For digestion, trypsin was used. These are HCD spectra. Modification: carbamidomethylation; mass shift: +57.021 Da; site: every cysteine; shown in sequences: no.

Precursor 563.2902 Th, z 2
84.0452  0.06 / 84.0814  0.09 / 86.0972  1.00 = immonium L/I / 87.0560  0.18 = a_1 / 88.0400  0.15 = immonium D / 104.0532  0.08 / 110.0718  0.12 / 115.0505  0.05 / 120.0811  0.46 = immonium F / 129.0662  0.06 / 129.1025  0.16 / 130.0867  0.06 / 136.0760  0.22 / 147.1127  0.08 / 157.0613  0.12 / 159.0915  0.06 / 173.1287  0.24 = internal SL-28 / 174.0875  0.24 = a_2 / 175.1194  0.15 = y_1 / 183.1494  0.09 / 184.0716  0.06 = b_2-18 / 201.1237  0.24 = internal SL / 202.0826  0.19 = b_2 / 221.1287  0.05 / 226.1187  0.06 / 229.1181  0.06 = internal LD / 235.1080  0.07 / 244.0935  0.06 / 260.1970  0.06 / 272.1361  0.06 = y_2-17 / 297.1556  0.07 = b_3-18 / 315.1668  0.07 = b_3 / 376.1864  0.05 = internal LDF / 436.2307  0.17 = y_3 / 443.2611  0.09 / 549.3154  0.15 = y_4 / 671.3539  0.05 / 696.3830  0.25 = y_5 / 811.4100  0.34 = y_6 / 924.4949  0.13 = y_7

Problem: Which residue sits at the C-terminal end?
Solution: Arginine, symbol R.

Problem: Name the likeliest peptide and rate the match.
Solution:
- NSLDFLFNR | very strong

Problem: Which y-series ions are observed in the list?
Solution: y1, y3, y4, y5, y6 and y7.

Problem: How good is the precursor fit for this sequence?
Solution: Referenced to the computed m/z of 563.2880, the error is +3.9 ppm.

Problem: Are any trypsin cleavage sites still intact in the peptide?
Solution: None were missed.